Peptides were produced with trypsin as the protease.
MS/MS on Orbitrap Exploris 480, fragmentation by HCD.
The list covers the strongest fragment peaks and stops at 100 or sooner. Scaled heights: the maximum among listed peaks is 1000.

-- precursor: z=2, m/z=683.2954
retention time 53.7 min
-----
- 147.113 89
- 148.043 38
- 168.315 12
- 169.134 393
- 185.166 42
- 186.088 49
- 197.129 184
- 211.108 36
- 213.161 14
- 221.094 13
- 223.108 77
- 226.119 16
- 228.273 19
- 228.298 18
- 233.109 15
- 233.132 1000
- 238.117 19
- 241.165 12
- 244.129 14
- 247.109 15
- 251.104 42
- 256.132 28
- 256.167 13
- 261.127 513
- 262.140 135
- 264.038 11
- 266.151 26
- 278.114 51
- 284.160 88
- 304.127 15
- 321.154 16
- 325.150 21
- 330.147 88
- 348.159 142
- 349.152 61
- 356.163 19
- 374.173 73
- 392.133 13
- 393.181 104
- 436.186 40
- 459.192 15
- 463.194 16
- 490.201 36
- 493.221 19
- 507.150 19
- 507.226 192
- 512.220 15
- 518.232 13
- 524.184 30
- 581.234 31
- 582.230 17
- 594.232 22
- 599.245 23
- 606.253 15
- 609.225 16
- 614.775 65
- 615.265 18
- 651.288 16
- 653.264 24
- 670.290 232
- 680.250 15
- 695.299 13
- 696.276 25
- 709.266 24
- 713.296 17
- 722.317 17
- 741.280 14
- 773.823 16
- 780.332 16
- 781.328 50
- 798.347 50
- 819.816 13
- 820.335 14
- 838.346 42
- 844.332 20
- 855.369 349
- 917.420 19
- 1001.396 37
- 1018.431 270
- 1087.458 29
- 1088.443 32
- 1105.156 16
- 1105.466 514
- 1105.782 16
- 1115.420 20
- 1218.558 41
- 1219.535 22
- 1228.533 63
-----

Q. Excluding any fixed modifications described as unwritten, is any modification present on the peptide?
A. Yes, namely oxidation on M1.

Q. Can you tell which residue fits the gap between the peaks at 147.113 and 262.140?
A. The observed gap, 115.027, agrees with the residue mass of aspartate (D), 115.027.

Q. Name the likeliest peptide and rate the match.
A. M(ox)LSYGQYNMDK (very high)

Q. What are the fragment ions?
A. 147.113 -> y1; 186.088 -> internal GQ; 197.129 -> b2-64; 221.094 -> internal YG; 223.108 -> internal SY-28; 233.132 -> a2; 244.129 -> y2-18; 251.104 -> internal SY; 261.127 -> b2; 262.140 -> y2; 278.114 -> internal YN; 284.160 -> b3-64; 330.147 -> b3-18; 348.159 -> b3; 349.152 -> internal YGQ; 393.181 -> y3; 436.186 -> internal SYGQ; 463.194 -> internal GQYN; 490.201 -> y4-17; 507.226 -> y4; 524.184 -> internal YNMD; 653.264 -> y5-17; 670.290 -> y5; 780.332 -> y6-18; 781.328 -> y6-17; 798.347 -> y6; 838.346 -> y7-17; 855.369 -> y7; 1001.396 -> y8-17; 1018.431 -> y8; 1087.458 -> y9-18; 1088.443 -> y9-17; 1105.466 -> y9; 1218.558 -> y10

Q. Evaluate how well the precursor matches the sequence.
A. That is an error of +1.6 ppm, since the calculated m/z is 683.2943.

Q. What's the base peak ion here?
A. The peak at m/z 233.132 is assigned to a2, which represents the first 2 residues (ML), charge 1+, minus CO.